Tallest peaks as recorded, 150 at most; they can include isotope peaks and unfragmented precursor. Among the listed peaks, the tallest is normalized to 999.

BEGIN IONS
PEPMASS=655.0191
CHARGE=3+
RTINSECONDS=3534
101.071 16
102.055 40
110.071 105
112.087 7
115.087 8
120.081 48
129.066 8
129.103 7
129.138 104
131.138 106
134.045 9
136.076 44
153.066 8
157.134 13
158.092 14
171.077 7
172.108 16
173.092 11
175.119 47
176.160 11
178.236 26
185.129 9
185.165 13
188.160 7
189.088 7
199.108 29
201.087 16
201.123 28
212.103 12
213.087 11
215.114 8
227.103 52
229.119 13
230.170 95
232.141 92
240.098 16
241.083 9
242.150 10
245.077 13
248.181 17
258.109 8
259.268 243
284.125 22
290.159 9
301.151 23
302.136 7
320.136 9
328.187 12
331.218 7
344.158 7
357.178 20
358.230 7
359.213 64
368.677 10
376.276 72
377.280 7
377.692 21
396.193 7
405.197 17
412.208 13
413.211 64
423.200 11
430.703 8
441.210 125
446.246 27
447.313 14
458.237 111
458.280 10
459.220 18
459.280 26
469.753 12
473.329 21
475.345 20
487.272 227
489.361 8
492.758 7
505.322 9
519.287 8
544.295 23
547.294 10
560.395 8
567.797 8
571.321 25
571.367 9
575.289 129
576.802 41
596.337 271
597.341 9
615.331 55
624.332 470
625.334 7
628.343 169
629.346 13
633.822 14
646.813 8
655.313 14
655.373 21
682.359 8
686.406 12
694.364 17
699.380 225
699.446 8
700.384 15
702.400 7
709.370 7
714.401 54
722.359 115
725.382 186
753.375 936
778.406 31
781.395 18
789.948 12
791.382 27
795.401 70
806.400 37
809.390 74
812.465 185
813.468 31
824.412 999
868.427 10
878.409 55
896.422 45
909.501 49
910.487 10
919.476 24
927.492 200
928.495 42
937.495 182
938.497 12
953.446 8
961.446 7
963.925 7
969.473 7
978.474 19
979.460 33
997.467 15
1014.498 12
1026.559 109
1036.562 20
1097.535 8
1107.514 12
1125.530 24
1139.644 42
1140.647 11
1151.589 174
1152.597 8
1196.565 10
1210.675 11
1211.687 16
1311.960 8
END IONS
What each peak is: 175.12 y1 | 232.14 y2 | 458.24 y4 | 571.32 y5 | 628.34 y6 | 699.38 y7 | 812.47 y8 | 927.49 y9 | 1026.56 y10 | 1139.64 y11 | 1210.68 y12 | 359.21 b1 | 487.27 b2 | 624.33 b3 | 753.38 b4 | 824.41 b5 | 937.50 b6 | 1036.56 b7 | 1151.59 b8 | 158.09 y1-NH3 | 215.11 y2-NH3 | 344.16 y3-NH3 | 441.21 y4-NH3 | 682.36 y7-NH3 | 368.68 b4-NH3 2+ | 806.40 b5-H2O | 331.22 a1 | 459.28 a2 | 596.34 a3 | 725.38 a4 | 909.50 a6 | 129.07 int. AG | 157.13 int. AL-CO | 173.09 int. EA-CO | 185.13 int. AL | 199.11 int. PE-CO | 201.09 int. EA | 201.12 int. DI-CO | 227.10 int. PE | 229.12 int. DI | 242.15 int. IAG | 284.13 int. PEG | 328.19 int. LVD | 357.18 int. DIAG | 101.07 immonium Q | 102.06 immonium E | 110.07 immonium H | 112.09 immonium R-NH3 | 230.17 tag ion | 129.14 tag reporter | 131.14 tag reporter | 597.34 a3 iso1 | 625.33 b3 iso1 | 629.35 y6 iso1 | 700.38 y7 iso1 | 813.47 y8 iso1 | 928.50 y9 iso1 | 938.50 b6 iso1 | 1140.65 y11 iso1 | 1152.60 b8 iso1
Best hit: [TMT6plex]-EQHEALVDIAGLPEGR, confident, 99%
PTMs: a TMT 6/10/11-plex tag on the N-terminus
Calculated mass: 1962.0373 Da
Mass error: -1.0 ppm
Matched intensity: 74%
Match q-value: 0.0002
Source protein: Acetoin utilization protein AcuA (acuA, P39065)
Location: 47-62
Measured neutral mass: 1962.035 Da
Order taken from the database: P13-E14

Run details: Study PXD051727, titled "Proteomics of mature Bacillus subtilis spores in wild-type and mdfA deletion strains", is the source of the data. Sample origin: Bacillus subtilis PY79. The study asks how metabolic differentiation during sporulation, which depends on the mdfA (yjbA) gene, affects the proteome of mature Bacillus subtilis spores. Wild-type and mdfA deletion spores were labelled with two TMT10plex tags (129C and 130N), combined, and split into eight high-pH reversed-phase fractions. The sample: strain: PY79; material: mature spores; extract: high pH reversed-phase peptide fraction; fraction: 1. Peptides were generated by digestion with trypsin. Spectrometer: Orbitrap Fusion.